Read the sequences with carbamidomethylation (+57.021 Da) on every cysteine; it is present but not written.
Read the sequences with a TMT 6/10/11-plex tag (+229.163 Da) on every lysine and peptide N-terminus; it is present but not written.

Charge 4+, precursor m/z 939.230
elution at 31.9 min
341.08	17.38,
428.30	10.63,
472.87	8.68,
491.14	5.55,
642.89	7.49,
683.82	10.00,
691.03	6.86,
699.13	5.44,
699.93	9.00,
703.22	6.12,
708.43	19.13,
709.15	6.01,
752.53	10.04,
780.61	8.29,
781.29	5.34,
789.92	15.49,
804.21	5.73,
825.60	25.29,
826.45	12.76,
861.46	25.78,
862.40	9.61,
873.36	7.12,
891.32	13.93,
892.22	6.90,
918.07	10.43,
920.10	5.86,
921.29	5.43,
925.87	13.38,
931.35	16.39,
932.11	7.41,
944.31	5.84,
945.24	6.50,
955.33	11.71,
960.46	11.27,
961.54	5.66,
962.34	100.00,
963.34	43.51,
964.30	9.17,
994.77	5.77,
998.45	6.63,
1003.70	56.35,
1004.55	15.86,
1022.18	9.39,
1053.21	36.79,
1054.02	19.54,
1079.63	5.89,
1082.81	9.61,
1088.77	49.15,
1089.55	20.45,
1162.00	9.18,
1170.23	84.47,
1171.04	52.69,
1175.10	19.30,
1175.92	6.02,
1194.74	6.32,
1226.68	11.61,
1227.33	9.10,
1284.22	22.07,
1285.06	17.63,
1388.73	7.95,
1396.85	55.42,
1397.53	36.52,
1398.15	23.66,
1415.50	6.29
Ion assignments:
y5: 491.14
y14++: 683.82
y15++ +H: 752.53
y17++ +AF: 861.46
y18++ +I: 918.07
y20++ +NG: 1003.70
y21++ +V: 1053.21
y23++ +YA: 1170.23
y23+++: 780.61
y24++ +I: 1226.68
y27++ +PQD: 1396.85
y28+++ +A: 955.33
b5: 703.22
b6 +T: 804.21
b7 +S: 891.32
b8 +A: 962.34
b12: 1415.50
b12++: 708.43
b13++ +Y: 789.92
b21++: 1194.74
b33+++: 1175.10
y22-H2O++: 1079.63
b7-H2O: 873.36
b8-H2O: 944.31
b8-NH3: 945.24
b12-H2O: 1397.53
b17++ or b26+++: 960.46
y22++ or b30+++: 1088.77
b7 13C: 892.22
b8 13C: 963.34
Sequences that fit:
* SNGTNTSAPQDIYAVNGIAFHPVHGTLATVGSDGR	99%
PTMs: only the fixed ones; Elemental formula: C159[13C]4H254N47[15N]O54; Theoretical neutral mass: 3752.8710 Da; Explained intensity: 62%; Backbone bonds with an ion: 15 of 34; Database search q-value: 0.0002; Protein match: mRNA export factor RAE1 (RAE1, P78406); Location: 262-296

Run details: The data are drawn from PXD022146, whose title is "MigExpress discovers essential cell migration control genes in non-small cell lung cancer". The specimen is from Homo sapiens. Sample details: material: cultured cells (cell lysate); medium: RPMI with 10% FBS. The proteins were cleaved with trypsin. Data were collected with CID fragmentation on Orbitrap Fusion Lumos. Fragment masses are of low resolution, good to about 0.5 m/z.